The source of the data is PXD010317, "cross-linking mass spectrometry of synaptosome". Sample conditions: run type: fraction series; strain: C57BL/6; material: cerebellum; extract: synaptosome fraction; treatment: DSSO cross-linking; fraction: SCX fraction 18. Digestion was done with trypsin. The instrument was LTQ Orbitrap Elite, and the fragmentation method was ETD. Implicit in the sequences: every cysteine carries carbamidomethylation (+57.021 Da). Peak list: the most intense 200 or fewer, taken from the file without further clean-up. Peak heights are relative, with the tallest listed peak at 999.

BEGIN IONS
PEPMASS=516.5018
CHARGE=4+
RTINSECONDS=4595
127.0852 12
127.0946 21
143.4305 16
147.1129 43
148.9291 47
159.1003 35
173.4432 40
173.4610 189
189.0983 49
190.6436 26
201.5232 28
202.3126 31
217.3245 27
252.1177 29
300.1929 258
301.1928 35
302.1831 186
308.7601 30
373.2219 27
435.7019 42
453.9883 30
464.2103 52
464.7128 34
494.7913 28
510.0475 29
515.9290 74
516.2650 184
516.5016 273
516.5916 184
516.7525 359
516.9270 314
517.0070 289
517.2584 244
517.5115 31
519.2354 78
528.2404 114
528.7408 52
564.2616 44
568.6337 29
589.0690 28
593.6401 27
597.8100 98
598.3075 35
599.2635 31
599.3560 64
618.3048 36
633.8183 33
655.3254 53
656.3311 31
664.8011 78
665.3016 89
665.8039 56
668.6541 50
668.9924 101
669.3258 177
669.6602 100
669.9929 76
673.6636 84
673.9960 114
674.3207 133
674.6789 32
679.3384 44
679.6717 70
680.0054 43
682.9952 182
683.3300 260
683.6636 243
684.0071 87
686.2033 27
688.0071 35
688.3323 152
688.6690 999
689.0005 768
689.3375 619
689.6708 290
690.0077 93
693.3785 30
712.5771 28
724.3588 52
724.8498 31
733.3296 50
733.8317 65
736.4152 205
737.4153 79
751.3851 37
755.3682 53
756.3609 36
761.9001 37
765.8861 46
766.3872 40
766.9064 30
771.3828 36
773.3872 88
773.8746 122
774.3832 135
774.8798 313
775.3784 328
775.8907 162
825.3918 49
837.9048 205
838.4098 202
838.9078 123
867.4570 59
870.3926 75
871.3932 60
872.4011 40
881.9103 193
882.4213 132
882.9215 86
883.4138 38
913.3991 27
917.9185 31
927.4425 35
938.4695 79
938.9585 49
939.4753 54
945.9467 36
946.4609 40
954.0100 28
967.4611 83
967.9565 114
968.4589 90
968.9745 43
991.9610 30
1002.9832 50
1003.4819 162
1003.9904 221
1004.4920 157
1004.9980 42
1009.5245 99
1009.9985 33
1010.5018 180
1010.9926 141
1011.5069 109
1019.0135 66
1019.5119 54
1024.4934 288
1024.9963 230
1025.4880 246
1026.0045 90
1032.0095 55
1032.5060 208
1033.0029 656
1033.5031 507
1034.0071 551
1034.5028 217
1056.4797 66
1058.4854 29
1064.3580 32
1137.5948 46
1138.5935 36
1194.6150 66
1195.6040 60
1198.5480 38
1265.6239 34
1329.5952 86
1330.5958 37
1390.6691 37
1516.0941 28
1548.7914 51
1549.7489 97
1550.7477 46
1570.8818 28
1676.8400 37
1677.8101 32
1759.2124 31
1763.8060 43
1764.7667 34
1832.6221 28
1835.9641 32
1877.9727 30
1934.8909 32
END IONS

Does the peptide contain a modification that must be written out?
No.

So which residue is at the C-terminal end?
Lysine, symbol K.

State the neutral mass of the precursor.
(m/z − 1.00728) × 4 = 2061.978 Da.

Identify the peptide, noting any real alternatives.
#1 NGLSPLHMAAQGDHVECVK | 99%

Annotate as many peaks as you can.
147.11,y1
771.38,y6
519.24,z4
618.30,z5
755.37,z6
870.39,z7
435.70,z7 2+
464.21,z8 2+
528.24,z9 2+
664.80,z12 2+
733.33,z13 2+
881.91,z16 2+
938.47,z17 2+
189.10,c2
302.18,c3
599.36,c6
736.42,c7
867.46,c8
1137.59,c11
1194.62,c12
597.81,c12 2+
655.33,c13 2+
773.39,c15 2+
837.90,c16 2+
917.92,c17 2+
967.46,c18 2+
1056.48,z9+H
1329.60,z12+H
516.50,p 4+
688.33,p 3+
464.71,z8 2+ M+1
516.75,p 4+ M+1
517.01,p 4+ M+2
517.26,p 4+ M+3
528.74,z9 2+ M+1
598.31,c12 2+ M+1
665.30,z12 2+ M+1
665.80,z12 2+ M+2
733.83,z13 2+ M+1
737.42,c7 M+1
838.41,c16 2+ M+1
838.91,c16 2+ M+2
871.39,z7 M+1
872.40,z7 M+2
967.96,c18 2+ M+1
968.46,c18 2+ M+2
1138.59,c11 M+1
1330.60,z12+H M+1

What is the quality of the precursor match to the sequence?
The calculated m/z is 516.5004, so the error is +2.7 ppm.

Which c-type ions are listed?
c2, c3, c6, c7, c8, c11, c12, c13, c15, c16, c17 and c18.

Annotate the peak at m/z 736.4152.
Peak at m/z 736.4152, assigned c7: the first 7 residues (NGLSPLH), charge 1+.